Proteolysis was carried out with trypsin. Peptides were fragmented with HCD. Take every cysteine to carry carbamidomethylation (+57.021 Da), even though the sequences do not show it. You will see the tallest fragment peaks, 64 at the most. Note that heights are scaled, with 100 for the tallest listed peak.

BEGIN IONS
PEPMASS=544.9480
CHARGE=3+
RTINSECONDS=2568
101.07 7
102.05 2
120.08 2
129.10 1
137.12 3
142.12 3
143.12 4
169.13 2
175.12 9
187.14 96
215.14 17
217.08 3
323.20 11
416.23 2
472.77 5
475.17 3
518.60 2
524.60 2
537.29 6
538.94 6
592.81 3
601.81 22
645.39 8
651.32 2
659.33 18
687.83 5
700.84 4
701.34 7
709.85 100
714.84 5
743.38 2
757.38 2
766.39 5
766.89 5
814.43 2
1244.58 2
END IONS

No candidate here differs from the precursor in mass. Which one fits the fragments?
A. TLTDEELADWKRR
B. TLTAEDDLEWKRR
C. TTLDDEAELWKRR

The answer is A. b and y ions matched in the spectrum: 11 for A, 7 for B and 6 for C.

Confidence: 0.99
Annotated peaks: imm. E = 102.05; y1 = 175.12; a2 = 187.14; b2 = 215.14; internal TD = 217.08; y4 2+ = 323.20; y6 2+ = 416.23; y7 2+ = 472.77; internal TDEE = 475.17; y8 2+ = 537.29; precursor-H2O 3+ = 538.94; y9-H2O 2+ = 592.81; y9 2+ = 601.81; y4 = 645.39; y10 2+ = 659.33; y11-H2O 2+ = 700.84; y11-NH3 2+ = 701.34; y11 2+ = 709.85; y12-H2O 2+ = 757.38; y12 2+ = 766.39; y12 2+ isotope = 766.89; y6-NH3 = 814.43